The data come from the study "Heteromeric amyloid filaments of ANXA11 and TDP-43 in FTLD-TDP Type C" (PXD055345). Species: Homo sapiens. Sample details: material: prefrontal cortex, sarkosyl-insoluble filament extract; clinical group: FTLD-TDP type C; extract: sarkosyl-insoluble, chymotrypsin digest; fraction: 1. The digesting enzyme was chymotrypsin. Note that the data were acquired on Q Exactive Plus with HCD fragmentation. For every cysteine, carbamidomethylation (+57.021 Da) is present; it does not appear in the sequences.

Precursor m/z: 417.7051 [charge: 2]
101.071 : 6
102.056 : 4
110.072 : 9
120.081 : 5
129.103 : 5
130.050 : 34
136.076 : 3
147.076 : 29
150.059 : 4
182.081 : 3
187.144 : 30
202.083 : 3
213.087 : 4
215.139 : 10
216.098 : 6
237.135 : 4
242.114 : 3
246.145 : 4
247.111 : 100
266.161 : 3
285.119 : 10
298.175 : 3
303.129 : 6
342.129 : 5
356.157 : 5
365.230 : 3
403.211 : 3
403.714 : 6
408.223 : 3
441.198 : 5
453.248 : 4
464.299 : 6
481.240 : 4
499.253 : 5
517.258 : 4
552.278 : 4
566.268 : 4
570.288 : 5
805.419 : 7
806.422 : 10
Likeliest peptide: TLTNSAPM
Estimated confidence: firm, 99%
Competing matches: none close
Mods: none; Chemical formula: C34H59N9O13S; Mass error: +0.4 ppm; Intensity explained: 50%; Bonds covered: 4 of 7; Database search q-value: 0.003; From protein: Endonuclease domain-containing 1 protein (ENDOD1, O94919); Protein positions: 159-166; Cleavage: one end was not made by the enzyme; Residues the ladder does not order: T1-L2, T3-S5
Peak annotations:
101.071 : 6 <?>
102.056 : 4 <?>
110.072 : 9 <?>
120.081 : 5 <?>
129.103 : 5 <?>
130.050 : 34 <?>
136.076 : 3 <?>
147.076 : 29 <?>
150.059 : 4 <y(1)>
182.081 : 3 <?>
187.144 : 30 <a(2)>
202.083 : 3 <int(NS)>
213.087 : 4 <?>
215.139 : 10 <b(2)>
216.098 : 6 <int(TN)>
237.135 : 4 <?>
242.114 : 3 <?>
246.145 : 4 <?>
247.111 : 100 <y(2)>
266.161 : 3 <?>
285.119 : 10 <int(TNS-18)>
298.175 : 3 <b(3)-18>
303.129 : 6 <int(TNS)>
342.129 : 5 <?>
356.157 : 5 <?>
365.230 : 3 <?>
403.211 : 3 <?>
403.714 : 6 <?>
408.223 : 3 <?>
441.198 : 5 <?>
453.248 : 4 <?>
464.299 : 6 <?>
481.240 : 4 <?>
499.253 : 5 <b(5)-18>
517.258 : 4 <b(5)>
552.278 : 4 <?>
566.268 : 4 <?>
570.288 : 5 <b(6)-18>
805.419 : 7 <?>
806.422 : 10 <?>